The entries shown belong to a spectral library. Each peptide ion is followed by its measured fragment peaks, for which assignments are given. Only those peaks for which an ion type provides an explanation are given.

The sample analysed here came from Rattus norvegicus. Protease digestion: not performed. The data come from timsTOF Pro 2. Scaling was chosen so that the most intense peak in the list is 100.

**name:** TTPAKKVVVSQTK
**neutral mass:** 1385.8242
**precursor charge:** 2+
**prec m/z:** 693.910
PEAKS
463.242; 3.4 y4
623.418; 2.8 internal PAKKVV
685.407; 3.9 precursor-NH3(2+)
760.454; 1.5 y7
888.543; 6.0 y8
924.600; 3.0 b9
1016.639; 2.5 y9
1087.678; 2.0 y10
1184.735; 55.1 y11
1285.758; 6.9 y12
1386.814; 100.0 precursor
$$$$
Match probability: 99%

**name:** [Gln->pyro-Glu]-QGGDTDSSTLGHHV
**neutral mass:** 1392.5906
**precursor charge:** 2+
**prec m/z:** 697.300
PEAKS
341.100; 12.1 b4
424.139; 34.4 b5-H2O
442.147; 60.5 b5
449.226; 63.4 y4
557.179; 40.4 b6
562.296; 26.3 y5
644.205; 27.8 b7
663.349; 70.6 y6
688.291; 25.0 precursor-H2O(2+)
750.388; 45.7 y7
837.411; 100.0 y8
945.403; 13.2 b10
952.433; 57.1 y9
953.451; 16.9 y9 13C
1002.423; 12.5 b11
1053.482; 34.9 y10
$$$$
Match probability: 99%